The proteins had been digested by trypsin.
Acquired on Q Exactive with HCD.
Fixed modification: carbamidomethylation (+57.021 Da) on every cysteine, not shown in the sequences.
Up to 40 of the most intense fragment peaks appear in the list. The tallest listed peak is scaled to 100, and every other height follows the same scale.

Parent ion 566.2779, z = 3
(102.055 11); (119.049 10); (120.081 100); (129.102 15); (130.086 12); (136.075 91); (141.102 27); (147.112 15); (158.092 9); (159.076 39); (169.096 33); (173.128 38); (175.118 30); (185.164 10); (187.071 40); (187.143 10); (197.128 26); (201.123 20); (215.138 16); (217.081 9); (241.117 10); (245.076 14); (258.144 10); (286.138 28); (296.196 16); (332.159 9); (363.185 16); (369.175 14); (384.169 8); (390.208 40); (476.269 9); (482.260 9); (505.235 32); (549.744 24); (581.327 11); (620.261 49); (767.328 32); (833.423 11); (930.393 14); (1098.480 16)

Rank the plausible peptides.
1. DAVITVPAYFN[Deamidated]DSQR	confident

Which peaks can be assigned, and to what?
immonium F (120.081), immonium Y (136.075), int PA-CO (141.102), y1-NH3 (158.092), a2 (159.076), int PA (169.096), int TV-CO (173.128), y1 (175.118), b2 (187.071), int IT-CO (187.143), int VP (197.128), int TV (201.123), int IT (215.138), a3 (258.144), b3 (286.138), int PAY (332.159), y6^2 (384.169), y3 (390.208), b5-H2O (482.260), y4 (505.235), y9^2 (549.744), b6-H2O (581.327), y5 (620.261), y6 (767.328), y7 (930.393), y9 (1098.480)

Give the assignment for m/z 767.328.
m/z 767.328 is y6: the last 6 residues (FNDSQR), charge 1+.

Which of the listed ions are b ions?
b2 and b3.

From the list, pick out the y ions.
y1, y3, y4, y5, y6, y7 and y9.

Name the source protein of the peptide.
Heat shock 70 kDa protein (HSP70, P27541), residues 141 to 155; it is shared, with other genes numbering 1.